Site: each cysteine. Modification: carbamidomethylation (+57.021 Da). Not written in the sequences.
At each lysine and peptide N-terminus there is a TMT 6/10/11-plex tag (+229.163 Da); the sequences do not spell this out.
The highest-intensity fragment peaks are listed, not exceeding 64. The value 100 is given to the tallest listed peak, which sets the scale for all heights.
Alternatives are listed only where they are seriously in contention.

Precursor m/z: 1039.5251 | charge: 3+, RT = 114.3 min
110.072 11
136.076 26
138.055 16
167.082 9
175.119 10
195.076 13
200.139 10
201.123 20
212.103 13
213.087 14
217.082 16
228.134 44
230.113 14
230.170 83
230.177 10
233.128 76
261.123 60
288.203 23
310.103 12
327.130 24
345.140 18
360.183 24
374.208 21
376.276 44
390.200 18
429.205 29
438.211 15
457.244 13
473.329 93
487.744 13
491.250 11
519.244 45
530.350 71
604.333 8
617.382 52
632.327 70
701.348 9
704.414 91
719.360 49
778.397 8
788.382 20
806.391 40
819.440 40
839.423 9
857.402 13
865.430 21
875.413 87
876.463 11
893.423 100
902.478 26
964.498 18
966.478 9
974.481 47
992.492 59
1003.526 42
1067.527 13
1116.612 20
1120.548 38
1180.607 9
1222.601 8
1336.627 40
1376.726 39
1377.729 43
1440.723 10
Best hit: CELSSSVQTDINLPYLTM[+15.9949]DSSGPK, 0.99
Error: +2.4 ppm
Matched intensity: 87%
Neutral mass: 3115.553 Da
Order not shown by the fragments: T9-D10, I11-L13, P14-Y15
Ion assignments: 136.08 -> Y immonium, 200.14 -> VQ-28 internal, 201.12 -> LS internal, 212.10 -> QT-18 internal, 217.08 -> TD internal, 228.13 -> VQ internal, 230.11 -> QT internal, 230.17 -> whole tag, 233.13 -> PY-28 internal, 261.12 -> PY internal, 327.13 -> QTD-18 internal, 345.14 -> QTD internal, 374.21 -> LPY internal, 376.28 -> y1, 390.20 -> b1, 473.33 -> y2, 491.25 -> a2, 519.24 -> b2, 530.35 -> y3, 604.33 -> a3, 617.38 -> y4, 632.33 -> b3, 701.35 -> b4-18, 704.41 -> y5, 719.36 -> b4, 778.40 -> a5, 788.38 -> b5-18, 806.39 -> b5, 819.44 -> y6, 865.43 -> a6, 875.41 -> b6-18, 893.42 -> b6, 902.48 -> y7-64, 964.50 -> a7, 966.48 -> y7, 974.48 -> b7-18, 992.49 -> b7, 1003.53 -> y8-64, 1067.53 -> y8, 1116.61 -> y9-64, 1120.55 -> b8, 1180.61 -> y9, 1336.63 -> b10, 1376.73 -> y11-64, 1377.73 -> y11-64 13C, 1440.72 -> y11

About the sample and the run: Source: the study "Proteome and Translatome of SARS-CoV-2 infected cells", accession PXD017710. The sample was obtained from Homo sapiens. Recorded for this sample: run type: fraction series; material: cells; fraction: 4. The enzyme used for digestion was trypsin. MS2 spectra: HCD, acquired on Q Exactive HF.